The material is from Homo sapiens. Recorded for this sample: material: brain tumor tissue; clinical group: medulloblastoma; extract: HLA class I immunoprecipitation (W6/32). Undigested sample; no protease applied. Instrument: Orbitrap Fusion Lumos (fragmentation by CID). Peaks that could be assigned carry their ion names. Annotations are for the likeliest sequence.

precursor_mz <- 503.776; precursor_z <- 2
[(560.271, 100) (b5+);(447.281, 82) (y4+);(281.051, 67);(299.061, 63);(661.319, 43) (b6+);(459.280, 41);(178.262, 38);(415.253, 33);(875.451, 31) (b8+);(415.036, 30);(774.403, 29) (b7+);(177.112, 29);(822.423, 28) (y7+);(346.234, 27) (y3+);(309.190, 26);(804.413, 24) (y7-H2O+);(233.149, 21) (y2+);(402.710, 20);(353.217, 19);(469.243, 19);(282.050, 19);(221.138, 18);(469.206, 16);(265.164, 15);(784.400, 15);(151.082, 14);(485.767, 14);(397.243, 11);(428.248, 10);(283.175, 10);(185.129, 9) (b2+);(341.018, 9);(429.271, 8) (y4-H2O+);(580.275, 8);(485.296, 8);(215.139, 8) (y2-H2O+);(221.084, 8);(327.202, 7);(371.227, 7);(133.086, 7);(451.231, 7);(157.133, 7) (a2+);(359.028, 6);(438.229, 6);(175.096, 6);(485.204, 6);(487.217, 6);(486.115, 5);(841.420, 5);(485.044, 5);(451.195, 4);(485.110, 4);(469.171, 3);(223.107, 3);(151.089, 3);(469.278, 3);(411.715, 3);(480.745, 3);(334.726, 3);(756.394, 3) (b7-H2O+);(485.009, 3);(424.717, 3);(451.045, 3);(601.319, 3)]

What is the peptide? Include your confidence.
ALPDYTLTL, probability 99%

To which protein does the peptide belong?
Neuroligin-3 (NLGN3, Q9NZ94), residues 788 to 796.

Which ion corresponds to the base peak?
The peak at m/z 560.271 belongs to b5+, i.e. the first 5 residues (ALPDY), charge 1+.

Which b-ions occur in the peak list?
b2, b5, b6, b7 and b8.